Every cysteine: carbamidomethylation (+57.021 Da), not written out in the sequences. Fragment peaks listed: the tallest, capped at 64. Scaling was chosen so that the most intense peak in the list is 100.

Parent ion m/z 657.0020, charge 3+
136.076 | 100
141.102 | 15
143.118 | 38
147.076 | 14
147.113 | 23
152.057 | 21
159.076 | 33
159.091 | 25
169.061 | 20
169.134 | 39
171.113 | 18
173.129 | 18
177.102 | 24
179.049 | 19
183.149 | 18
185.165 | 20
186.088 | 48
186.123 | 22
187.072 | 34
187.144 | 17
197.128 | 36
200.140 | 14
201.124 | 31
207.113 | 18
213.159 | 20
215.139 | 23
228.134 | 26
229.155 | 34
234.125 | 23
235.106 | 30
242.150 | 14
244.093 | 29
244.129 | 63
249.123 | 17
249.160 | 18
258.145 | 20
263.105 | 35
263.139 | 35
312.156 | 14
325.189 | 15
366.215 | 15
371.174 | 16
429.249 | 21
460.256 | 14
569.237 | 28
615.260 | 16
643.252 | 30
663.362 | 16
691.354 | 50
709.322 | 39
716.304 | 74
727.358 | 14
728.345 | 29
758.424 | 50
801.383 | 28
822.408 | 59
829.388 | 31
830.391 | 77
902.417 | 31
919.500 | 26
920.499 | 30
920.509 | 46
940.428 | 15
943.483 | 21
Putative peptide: DAGEGLLAVQITDQEGKPQ [0.75]
Measured neutral mass: 1967.984 Da
Interpreted peaks:
y1+ 147.076
a2+ 159.076
b2-H2O+ 169.061
b2+ 187.072
b3+ 244.093
y2+ 244.129
y4+ 429.249
b8+ 727.358
y7+ 801.383
y8+ 902.417

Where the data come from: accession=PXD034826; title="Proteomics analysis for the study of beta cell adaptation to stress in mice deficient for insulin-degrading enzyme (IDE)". Species: Mus musculus. Sample conditions: strain: NOD; material: pancreatic islets. The protein sample was treated with trypsin for digestion. Acquisition instrument: timsTOF. Fragments with a clear isotope pattern were recalculated as singly charged ions.